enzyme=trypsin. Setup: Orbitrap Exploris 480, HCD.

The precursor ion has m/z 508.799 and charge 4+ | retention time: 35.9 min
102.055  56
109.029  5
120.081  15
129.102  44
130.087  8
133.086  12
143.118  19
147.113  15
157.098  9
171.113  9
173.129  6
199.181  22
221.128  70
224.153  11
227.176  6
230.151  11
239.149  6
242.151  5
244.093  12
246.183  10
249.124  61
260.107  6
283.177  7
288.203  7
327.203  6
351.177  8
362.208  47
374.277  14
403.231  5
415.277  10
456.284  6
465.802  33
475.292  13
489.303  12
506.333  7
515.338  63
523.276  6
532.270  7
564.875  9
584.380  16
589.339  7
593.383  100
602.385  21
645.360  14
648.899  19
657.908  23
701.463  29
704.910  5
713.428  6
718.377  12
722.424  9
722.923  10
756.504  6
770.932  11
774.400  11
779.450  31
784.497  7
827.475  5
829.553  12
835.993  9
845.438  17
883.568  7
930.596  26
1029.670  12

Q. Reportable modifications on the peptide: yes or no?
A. Nope.

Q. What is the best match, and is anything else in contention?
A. TFIINEEGVVTKVIDKVK
Confidence: 99%

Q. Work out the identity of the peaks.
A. y11^2 at 593.383; a2 at 221.128; y9^2 at 515.338; b2 at 249.124; immonium E at 102.055; b3 at 362.208; y1-H2O at 129.102; y8^2 at 465.802; y14^2 at 779.450; y6 at 701.463; y8 at 930.596; y12^2 at 657.908; int II-CO at 199.181; y5 at 602.385; y12-H2O^2 at 648.899; y5-H2O at 584.380; y1 at 147.113; immonium F at 120.081; y3 at 374.277; b4 at 475.292; y4 at 489.303; int NE at 244.093; y7 at 829.553; b6 at 718.377; y9 at 1029.670; y14-NH3^2 at 770.932; int TK at 230.151; y2 at 246.183; y7^2 at 415.277; y13^2 M+1 at 722.923; y15^2 at 835.993; y13^2 at 722.424; int GV at 157.098; y10^2 at 564.875; y1-NH3 at 130.087; y9-H2O^2 at 506.333; b5 at 589.339; y13-H2O^2 at 713.428; int II at 227.176; int KVID at 456.284; y15-NH3^2 at 827.475